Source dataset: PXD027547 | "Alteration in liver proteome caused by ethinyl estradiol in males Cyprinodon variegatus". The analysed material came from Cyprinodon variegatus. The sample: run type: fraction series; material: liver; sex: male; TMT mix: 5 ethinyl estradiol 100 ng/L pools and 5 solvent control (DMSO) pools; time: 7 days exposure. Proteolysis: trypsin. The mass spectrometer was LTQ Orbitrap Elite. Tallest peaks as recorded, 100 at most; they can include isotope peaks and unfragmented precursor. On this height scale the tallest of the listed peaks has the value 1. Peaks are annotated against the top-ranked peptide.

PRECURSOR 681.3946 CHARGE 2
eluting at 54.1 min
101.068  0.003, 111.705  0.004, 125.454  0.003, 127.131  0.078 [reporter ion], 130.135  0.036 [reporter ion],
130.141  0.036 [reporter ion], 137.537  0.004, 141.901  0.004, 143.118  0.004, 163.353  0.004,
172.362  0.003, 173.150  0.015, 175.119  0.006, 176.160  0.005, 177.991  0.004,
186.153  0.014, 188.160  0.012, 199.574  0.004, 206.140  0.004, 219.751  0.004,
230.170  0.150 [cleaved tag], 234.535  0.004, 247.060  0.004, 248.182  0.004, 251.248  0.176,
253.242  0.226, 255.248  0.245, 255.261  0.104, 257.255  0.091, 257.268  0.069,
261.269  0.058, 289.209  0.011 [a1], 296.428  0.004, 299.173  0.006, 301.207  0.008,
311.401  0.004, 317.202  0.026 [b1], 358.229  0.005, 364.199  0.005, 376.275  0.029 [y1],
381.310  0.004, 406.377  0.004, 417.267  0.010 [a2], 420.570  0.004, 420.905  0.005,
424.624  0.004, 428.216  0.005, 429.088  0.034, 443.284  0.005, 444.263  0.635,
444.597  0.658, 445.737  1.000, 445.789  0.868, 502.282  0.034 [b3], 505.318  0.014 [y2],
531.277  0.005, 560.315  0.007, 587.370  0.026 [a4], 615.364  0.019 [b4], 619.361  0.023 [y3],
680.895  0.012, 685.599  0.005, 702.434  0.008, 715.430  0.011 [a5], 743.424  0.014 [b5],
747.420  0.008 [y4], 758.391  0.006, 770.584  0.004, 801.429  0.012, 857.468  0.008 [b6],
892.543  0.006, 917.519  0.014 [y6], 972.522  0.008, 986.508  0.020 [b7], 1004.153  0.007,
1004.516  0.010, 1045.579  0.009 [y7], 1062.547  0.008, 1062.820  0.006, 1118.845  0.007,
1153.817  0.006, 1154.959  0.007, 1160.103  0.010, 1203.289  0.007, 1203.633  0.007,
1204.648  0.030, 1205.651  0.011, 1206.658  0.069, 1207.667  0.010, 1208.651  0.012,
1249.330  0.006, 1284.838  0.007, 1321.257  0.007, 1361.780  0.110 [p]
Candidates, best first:
* [+229.1629]-SQGLQNEK[+229.1629], probable
Share of listed intensity explained: 13%
Cleavages seen: 7 of 7
Protein: Myosin heavy chain 10 (A0A3Q2E8X8)
Observed mass: 1360.775 Da